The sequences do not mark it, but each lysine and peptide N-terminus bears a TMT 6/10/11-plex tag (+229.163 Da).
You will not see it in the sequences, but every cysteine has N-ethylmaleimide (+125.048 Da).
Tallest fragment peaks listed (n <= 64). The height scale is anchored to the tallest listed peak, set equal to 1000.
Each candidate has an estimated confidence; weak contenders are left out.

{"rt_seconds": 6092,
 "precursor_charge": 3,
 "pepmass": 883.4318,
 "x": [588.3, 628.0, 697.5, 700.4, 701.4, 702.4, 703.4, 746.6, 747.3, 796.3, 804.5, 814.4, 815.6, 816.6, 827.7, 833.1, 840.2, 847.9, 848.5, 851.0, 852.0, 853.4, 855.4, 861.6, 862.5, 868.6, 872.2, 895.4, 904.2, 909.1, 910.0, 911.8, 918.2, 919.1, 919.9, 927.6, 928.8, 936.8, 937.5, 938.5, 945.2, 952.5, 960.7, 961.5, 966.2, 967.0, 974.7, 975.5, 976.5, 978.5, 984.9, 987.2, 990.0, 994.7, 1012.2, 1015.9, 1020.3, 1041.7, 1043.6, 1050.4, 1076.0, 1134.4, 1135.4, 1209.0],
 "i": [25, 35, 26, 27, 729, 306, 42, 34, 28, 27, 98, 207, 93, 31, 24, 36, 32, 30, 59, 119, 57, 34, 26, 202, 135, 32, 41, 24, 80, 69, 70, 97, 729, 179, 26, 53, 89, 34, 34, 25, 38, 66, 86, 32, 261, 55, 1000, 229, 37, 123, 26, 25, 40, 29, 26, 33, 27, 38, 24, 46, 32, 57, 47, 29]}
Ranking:
1. CHFDYNPFNDNLIPCK (prob. 90%)
PTMs: only the fixed ones
Molecular formula: C115[13C]8H176N26[15N]2O33S2
Monoisotopic mass: 2647.2605 Da
Precursor mass error: +4.9 ppm
Share of listed intensity explained: 56%
Bond coverage: 6 of 15
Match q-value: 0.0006
Organism: Mus musculus
Neutral mass: 2647.274 Da
Stretches of unproven order: C1-Y5, P7-D10, P14-K16
Assignments: y3 at 701.4; y4 at 814.4; y5 at 927.6; y6 at 1041.7; b5 at 1020.3; b6 at 1134.4; b10++ at 804.5; b11++ at 861.6; b12++ at 918.2; b13++ at 974.7; y3 iso1 at 702.4; y4 iso1 at 815.6; b6 iso1 at 1135.4

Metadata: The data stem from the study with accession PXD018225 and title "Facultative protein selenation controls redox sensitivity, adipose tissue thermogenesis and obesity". Organism(s): Mus musculus. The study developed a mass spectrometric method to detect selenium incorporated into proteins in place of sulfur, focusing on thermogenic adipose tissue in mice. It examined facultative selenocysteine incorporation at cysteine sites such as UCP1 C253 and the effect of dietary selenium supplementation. The protein sample was treated with trypsin for digestion. The measurements used LTQ Orbitrap Velos as the mass spectrometer and CID for fragmentation. Fragments were measured at unit resolution, so match them within 0.5 m/z.